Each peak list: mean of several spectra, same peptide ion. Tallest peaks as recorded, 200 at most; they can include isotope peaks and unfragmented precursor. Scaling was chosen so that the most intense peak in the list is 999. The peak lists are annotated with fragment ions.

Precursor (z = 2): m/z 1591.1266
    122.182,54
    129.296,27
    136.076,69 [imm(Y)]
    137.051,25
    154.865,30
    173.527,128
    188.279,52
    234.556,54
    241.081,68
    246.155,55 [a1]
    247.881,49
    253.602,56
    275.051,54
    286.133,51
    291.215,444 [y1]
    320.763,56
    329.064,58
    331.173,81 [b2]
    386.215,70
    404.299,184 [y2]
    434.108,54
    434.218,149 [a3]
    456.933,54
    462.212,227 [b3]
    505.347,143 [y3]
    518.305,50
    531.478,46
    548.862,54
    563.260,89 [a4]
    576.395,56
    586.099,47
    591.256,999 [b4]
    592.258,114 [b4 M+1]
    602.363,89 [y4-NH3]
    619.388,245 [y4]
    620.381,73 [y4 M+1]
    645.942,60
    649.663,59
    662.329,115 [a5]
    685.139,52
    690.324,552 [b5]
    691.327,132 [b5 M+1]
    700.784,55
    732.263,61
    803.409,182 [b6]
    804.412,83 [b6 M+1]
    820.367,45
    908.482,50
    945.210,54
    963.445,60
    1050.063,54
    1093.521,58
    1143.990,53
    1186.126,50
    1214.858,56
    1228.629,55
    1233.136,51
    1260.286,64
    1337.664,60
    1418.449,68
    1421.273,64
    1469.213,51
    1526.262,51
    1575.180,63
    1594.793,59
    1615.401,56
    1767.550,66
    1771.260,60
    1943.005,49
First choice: [iTRAQ4plex]-EGMEVLS[Phospho]S[Phospho]DEEEEEEYEEDNTLK[iTRAQ4plex]
Est. probability: 0.60
Other possibilities: [iTRAQ4plex]-EGMEVLS[Phospho]SDEEEEEEY[Phospho]EEDNTLK[iTRAQ4plex] (0.20); [iTRAQ4plex]-EGMEVLSS[Phospho]DEEEEEEY[Phospho]EEDNTLK[iTRAQ4plex] (0.10)

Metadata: Sample species: Plasmodium falciparum. Fragmented using HCD.